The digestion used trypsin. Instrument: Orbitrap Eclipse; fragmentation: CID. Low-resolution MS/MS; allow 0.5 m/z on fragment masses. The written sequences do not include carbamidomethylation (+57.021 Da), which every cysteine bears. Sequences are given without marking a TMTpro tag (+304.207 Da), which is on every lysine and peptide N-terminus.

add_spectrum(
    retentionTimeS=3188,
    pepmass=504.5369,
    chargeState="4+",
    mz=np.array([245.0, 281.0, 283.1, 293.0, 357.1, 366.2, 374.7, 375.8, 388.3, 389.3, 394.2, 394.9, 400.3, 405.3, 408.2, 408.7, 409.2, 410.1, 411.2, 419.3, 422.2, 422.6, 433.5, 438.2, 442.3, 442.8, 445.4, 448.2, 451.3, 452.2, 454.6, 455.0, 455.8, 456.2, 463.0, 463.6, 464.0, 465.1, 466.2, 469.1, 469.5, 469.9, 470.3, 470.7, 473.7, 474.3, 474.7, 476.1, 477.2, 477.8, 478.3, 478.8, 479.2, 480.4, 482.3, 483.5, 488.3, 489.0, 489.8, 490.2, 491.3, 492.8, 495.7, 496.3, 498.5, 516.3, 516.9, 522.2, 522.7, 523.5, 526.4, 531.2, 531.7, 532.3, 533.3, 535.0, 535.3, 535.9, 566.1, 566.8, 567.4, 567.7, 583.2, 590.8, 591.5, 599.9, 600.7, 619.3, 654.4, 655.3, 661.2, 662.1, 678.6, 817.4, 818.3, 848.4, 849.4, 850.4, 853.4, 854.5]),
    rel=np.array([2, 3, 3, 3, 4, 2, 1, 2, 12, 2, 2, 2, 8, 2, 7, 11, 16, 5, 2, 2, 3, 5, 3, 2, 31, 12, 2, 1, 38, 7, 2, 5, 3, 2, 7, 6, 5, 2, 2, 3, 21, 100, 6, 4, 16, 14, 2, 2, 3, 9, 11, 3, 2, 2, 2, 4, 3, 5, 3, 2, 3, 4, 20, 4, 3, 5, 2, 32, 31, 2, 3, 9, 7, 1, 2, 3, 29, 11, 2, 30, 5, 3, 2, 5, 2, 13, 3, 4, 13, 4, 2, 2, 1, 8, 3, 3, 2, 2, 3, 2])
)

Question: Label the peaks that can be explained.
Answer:
400.3	b4-H2O 2+ or y5 3+
409.2	b4 2+
442.3	y2 2+
451.3	y1
452.2	y1 13C
473.7	b5 2+
477.8	y3 2+
491.3	b2
522.2	b6-H2O 2+
531.2	b6 2+
535.3	y4 2+
566.8	b7 2+
599.9	y5 2+
654.4	b3
655.3	b3 13C
817.4	b4
818.3	b4 13C

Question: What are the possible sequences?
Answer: GEYYEDAKK (very strong, 99%)

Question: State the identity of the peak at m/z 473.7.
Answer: It is b5 2+ at m/z 473.7: the first 5 residues (GEYYE), charge 2+.

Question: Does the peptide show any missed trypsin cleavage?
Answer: 1 (after K8).

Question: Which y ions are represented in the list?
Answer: y1, y2, y3, y4 and y5.

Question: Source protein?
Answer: FAD-binding protein (KY5_6674, A0A291QJE3), residues 365 to 373.